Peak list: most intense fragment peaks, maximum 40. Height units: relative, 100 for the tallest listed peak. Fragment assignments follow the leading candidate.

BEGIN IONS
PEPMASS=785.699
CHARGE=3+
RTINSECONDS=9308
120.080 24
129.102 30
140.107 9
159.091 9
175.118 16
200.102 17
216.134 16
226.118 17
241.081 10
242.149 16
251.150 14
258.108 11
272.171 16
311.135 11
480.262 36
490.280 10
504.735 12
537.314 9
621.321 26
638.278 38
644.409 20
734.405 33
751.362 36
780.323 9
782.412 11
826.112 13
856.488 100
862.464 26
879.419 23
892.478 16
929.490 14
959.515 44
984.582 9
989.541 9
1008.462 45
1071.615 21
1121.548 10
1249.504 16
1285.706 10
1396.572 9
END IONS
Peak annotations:
120.08  imm(F)
159.09  imm(W)
175.12  y1
480.26  y7 2+
490.28  y3
621.32  y4
734.41  y5
862.46  y6
959.52  y7
1249.50  b10
1396.57  b11
Ranking:
1. SDWEVKEEMDFPQLMK(prop)MR, probability 0.40

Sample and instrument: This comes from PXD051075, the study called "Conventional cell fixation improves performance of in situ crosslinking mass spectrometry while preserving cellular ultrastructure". Species in the dataset: Escherichia coli and Homo sapiens. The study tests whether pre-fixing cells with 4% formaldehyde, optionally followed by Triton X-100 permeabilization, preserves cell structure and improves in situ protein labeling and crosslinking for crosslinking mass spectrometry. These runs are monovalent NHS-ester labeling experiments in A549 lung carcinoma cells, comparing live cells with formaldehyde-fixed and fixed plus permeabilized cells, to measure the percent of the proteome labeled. Sample details: strain: A549; material: cells; treatment: 4% formaldehyde fixation; dose: 1 mM labeling reagent; time: 30 min labeling; medium: Ham's F-12K with 10% FBS. For digestion, trypsin was used. Instrument: Orbitrap Eclipse; fragmentation: HCD.